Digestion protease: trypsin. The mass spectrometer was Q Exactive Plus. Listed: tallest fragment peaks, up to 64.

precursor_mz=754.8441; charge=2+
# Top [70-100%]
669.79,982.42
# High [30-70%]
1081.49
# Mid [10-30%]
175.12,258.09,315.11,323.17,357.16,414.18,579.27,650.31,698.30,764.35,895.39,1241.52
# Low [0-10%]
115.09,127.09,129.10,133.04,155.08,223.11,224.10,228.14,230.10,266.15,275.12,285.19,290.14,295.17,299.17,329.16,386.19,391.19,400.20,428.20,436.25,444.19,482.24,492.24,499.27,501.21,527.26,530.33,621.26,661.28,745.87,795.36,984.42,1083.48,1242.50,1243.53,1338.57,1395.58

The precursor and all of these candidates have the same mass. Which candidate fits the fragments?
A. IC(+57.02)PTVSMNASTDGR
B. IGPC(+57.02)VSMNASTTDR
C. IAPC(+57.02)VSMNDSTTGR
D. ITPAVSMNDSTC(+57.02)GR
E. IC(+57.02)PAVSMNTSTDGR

Answer: B (IGPC(+57.02)VSMNASTTDR). For the b and y ions, the match counts are 3 for A, 18 for B, 3 for C, 3 for D and 3 for E.

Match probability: 0.99
Ions assigned: 175.12 is y(1); 290.14 is y(2); 391.19 is y(3); 492.24 is y(4); 579.27 is y(5); 650.31 is y(6); 764.35 is y(7); 895.39 is y(8); 982.42 is y(9); 1081.49 is y(10); 1241.52 is y(11); 621.26 is y(11) 2+; 1338.57 is y(12); 669.79 is y(12) 2+; 1395.58 is y(13); 698.30 is y(13) 2+; 428.20 is b(4); 527.26 is b(5); 661.28 is y(12)-NH3 2+; 400.20 is a(4); 499.27 is a(5); 127.09 is internal GP-CO; 155.08 is internal GP; 230.10 is internal PC(+57.02)-CO; 258.09 is internal PC(+57.02); 315.11 is internal GPC(+57.02); 357.16 is internal PC(+57.02)V; 414.18 is internal GPC(+57.02)V; 444.19 is internal PC(+57.02)VS; 133.04 is imm(C(cam))